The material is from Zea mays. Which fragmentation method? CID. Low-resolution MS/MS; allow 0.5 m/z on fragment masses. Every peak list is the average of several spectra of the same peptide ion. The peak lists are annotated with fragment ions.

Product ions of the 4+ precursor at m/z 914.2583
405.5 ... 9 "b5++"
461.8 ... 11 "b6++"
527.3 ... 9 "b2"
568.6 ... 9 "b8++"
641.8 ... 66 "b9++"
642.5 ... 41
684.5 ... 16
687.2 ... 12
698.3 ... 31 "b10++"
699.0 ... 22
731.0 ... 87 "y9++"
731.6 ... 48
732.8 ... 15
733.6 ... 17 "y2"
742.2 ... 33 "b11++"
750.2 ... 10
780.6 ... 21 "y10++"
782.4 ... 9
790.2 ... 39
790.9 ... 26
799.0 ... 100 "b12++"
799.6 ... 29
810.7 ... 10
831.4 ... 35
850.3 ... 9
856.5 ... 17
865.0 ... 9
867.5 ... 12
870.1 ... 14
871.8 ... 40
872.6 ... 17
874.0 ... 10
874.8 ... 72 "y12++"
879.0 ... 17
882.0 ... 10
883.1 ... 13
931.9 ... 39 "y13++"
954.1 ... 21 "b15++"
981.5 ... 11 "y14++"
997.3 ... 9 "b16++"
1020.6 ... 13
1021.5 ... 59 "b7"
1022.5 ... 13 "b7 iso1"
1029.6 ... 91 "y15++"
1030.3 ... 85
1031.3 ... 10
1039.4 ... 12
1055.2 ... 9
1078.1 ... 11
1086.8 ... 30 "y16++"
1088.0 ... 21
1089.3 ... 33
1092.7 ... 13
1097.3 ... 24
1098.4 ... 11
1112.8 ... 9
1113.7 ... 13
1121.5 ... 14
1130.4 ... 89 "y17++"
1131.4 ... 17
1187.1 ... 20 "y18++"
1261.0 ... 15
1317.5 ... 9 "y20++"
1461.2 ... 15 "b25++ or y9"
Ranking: {"[TMT6plex]-HC[Carbamidomethyl]PNALVNM[Oxidation]ISNPVNSTVPIAAEVFK[TMT6plex]K[TMT6plex]": "near certain, 99%"}
Mods: a TMT 6/10/11-plex tag on the N-terminus, carbamidomethylation on C2, oxidation on M9, a TMT 6/10/11-plex tag on K26 and a TMT 6/10/11-plex tag on K27
Calculated monoisotopic mass: 3653.0042 Da
Explained intensity: 52%
Bond coverage: 16 of 26